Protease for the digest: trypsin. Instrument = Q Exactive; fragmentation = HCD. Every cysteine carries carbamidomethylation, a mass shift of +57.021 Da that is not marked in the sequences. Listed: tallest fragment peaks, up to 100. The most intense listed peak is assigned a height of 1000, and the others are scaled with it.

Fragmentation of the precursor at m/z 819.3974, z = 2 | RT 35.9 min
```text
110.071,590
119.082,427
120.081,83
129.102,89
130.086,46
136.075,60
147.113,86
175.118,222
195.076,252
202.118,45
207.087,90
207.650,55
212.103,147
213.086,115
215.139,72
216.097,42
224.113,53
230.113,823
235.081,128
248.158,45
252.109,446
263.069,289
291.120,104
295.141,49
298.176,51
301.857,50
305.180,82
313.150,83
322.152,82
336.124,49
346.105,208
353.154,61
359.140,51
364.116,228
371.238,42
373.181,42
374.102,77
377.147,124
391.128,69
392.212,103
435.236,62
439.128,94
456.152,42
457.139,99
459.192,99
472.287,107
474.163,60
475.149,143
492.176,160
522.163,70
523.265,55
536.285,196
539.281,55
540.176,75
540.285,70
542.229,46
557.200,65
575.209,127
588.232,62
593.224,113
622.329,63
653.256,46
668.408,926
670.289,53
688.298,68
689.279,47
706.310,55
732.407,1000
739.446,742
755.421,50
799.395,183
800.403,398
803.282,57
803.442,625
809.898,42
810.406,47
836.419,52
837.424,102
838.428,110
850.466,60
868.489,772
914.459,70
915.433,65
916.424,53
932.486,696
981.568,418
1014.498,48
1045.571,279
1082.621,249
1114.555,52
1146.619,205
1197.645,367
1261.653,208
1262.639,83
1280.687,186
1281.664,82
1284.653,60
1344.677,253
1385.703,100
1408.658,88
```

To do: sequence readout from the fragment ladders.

Converting the precursor at m/z 819.3974 (2+) to neutral mass gives 1636.780 Da.

y series, C-terminal residue first, counted from water plus a proton (19.018):
y1 175.118: +156.100 = R
y2 322.152: +147.034 = M(+15.99)
y3 435.236: +113.084 = L/I
y4 536.285: +101.049 = T
y6 732.407: +196.122 = possibly P + V
y7 803.442: +71.035 = A
y8 932.486: +129.044 = E
y9 1045.571: +113.085 = L/I
y10 1146.619: +101.048 = T
y11 1261.653: +115.034 = D
Remainder from the last y ion to MH+: 376.13 = an unassigned stretch

b-ion series, N-terminus onward, starting at 1.007 (a proton):
b2 230.113: +229.106 = possibly Q + T
b3 377.147: +147.034 = M(+15.99)
b4 492.176: +115.029 = D
b5 593.224: +101.048 = T
b6 706.310: +113.086 = L/I

Combined: [229.106]M(+15.99)DTLEA[196.122]TLM(+15.99)R. These steps give only the mass of each gap. Each L may be isoleucine.

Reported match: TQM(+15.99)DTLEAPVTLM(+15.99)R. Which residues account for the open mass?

TQ accounts for the 229.106 gap (calc. 229.106).
PV accounts for the 196.122 gap (calc. 196.121).
Calculated mass 1636.780 Da; observed 1636.780 Da.

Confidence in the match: firm, 99%
Identified fragments: 175.118 y1; 202.118 a2; 212.103 b2-H2O; 213.086 b2-NH3; 230.113 b2; 298.176 PVT internal; 313.150 b3-CH4SO; 322.152 y2; 346.105 M(+15.99)DT-H2O internal; 359.140 b3-H2O; 364.116 M(+15.99)DT internal; 371.238 y3-CH4SO; 377.147 b3; 391.128 QM(+15.99)D internal; 435.236 y3; 472.287 y4-CH4SO; 474.163 b4-H2O; 475.149 b4-NH3; 492.176 b4; 536.285 y4; 575.209 b5-H2O; 593.224 b5; 622.329 y11-H2O 2+; 668.408 y6-CH4SO; 688.298 b6-H2O; 689.279 b6-NH3; 706.310 b6; 732.407 y6; 739.446 y7-CH4SO; 803.442 y7; 868.489 y8-CH4SO; 932.486 y8; 981.568 y9-CH4SO; 1045.571 y9; 1082.621 y10-CH4SO; 1146.619 y10; 1197.645 y11-CH4SO; 1261.653 y11; 1344.677 y12-CH4SO; 1408.658 y12